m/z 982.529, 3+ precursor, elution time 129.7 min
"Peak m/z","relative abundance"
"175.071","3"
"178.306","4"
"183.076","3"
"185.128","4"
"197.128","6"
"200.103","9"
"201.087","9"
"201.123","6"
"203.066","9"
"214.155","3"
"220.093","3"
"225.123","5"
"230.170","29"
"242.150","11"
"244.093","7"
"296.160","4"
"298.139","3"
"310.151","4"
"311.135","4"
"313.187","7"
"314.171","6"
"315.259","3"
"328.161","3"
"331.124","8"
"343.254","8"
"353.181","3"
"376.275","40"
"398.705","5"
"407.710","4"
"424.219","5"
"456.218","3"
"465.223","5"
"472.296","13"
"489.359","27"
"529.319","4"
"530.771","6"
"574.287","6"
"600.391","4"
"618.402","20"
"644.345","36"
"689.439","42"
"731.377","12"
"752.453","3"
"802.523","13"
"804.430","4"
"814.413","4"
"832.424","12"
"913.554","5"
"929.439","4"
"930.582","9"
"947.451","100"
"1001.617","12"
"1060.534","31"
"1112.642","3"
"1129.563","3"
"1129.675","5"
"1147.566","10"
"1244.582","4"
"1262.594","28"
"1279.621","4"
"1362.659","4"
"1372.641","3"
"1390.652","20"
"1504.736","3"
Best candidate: (+229.16)-LEGDSTDLSDQIAELQAQIAELK(+229.16) (confident)
PTMs: a TMT 6/10/11-plex tag on the N-terminus and a TMT 6/10/11-plex tag on K23 | Chemical formula: C121[13C]8H215N29[15N]2O46 | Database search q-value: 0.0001 | Protein match: Myosin-9 (Myh9, Q8VDD5) | Protein positions: 1053-1075 | Protein's organism: Mus musculus | Order taken from the database: I12-L15
Peak annotations:
y1 376.28
y2 489.36
y3 618.40
y4 689.44
y5 802.52
y6 930.58
y7 1001.62
y8 1129.68
b1 343.25
b2 472.30
b3 529.32
b4 644.35
b5 731.38
b6 832.42
b7 947.45
b8 1060.53
b9 1147.57
b10 1262.59
b11 1390.65
y3-H2O 600.39
y6-NH3 913.55
y8-NH3 1112.64
b6-H2O 814.41
b7-H2O 929.44
b9-H2O 1129.56
b10-H2O 1244.58
b11-H2O 1372.64
a1 315.26
a6 804.43
a11 1362.66
DS-CO internal 175.07
AE-H2O internal 183.08
IA internal 185.13
QA internal 200.10
AE internal 201.09
LS internal 201.12
DS internal 203.07
QI-CO internal 214.16
QI internal 242.15
DQ internal 244.09
IAE-H2O internal 296.16
QIA internal 313.19
IAE internal 314.17
QAQ internal 328.16
SDQ internal 331.12
cleaved tag 230.17

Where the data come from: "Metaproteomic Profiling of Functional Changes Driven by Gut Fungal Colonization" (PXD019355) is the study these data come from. Taxon: Mus musculus. Proteins were subjected to digestion with trypsin. Acquisition details: instrument Orbitrap Fusion Lumos, fragmentation HCD.